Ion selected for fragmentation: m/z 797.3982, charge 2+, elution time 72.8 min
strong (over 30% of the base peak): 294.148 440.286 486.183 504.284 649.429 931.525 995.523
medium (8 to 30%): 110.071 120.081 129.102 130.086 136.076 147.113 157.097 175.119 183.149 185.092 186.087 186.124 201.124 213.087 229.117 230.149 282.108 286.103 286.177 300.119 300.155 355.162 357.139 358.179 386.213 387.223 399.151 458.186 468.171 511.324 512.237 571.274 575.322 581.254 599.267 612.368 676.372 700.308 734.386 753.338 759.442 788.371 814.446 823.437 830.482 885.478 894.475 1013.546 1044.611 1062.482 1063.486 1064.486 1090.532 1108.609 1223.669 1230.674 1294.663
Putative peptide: SPDGEITAFTAPIM[Oxidation]K
Probability correct: 0.99
Chemical formula: C70H112N16O24S; Calculated mass: 1592.7756 Da; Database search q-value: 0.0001; Protein: Aminobenzoyl-glutamate transport protein (VC_0863, Q9KTN8); Protein positions: 298-312
Marked peaks: imm F at 120.081; y1-H2O at 129.102; y1-NH3 at 130.086; y1 at 147.113; a2 at 157.097; b2 at 185.092; internal PD at 213.087; y2-CH4SO at 230.149; b3-H2O at 282.108; internal ITA at 286.177; y2 at 294.148; b3 at 300.119; internal GEI at 300.155; b4 at 357.139; internal PIM[Oxidation] at 358.179; internal PDGE at 399.151; y4-CH4SO at 440.286; a5 at 458.186; b5-H2O at 468.171; b5 at 486.183; y4 at 504.284; y5-CH4SO at 511.324; internal PDGEI at 512.237; a6 at 571.274; y5 at 575.322; b6-H2O at 581.254; b6 at 599.267; y6-CH4SO at 612.368; y6 at 676.372; b7 at 700.308; b8-H2O at 753.338; y7-CH4SO at 759.442; y7 at 823.437; y8-CH4SO at 830.482; y8 at 894.475; y9-CH4SO at 931.525; y9 at 995.523; y10-CH4SO at 1044.611; y10 at 1108.609; y12-CH4SO at 1230.674; y12 at 1294.663

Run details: Taxonomy: Vibrio cholerae O1 biovar El Tor str. N16961. Sample details: material: cell lysate immunoprecipitate; genotype: wild type with empty vector control; treatment: anti-FLAG pull-down; medium: LB; time: mid-log phase. Digest: trypsin. Instrument: Q Exactive Plus; fragmentation: HCD.